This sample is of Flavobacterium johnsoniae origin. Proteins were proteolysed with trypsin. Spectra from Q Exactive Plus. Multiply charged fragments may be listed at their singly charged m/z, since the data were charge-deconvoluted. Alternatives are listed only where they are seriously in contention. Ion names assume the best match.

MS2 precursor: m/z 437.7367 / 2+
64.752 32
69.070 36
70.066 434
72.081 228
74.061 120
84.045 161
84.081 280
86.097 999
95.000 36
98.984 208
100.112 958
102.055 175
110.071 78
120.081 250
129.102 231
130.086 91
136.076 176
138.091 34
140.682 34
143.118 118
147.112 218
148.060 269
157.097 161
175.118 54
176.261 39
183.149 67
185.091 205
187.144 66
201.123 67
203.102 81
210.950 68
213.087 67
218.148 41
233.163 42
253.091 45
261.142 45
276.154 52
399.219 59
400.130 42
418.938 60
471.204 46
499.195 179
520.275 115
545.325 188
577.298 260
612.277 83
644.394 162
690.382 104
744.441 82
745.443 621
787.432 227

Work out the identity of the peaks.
[(86.097, "imm L/I"), (70.066, "imm P"), (84.081, "imm K-NH3"), (577.298, "y5"), (120.081, "imm F"), (129.102, "y1-H2O"), (787.432, "y7"), (147.112, "y1"), (185.091, "b2"), (102.055, "imm E"), (157.097, "a2"), (84.045, "imm E-H2O"), (520.275, "y4"), (690.382, "y6"), (130.086, "y1-NH3"), (276.154, "y2")]

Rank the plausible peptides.
1. SPLGPFEK - 99%

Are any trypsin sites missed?
Missed cleavages: none.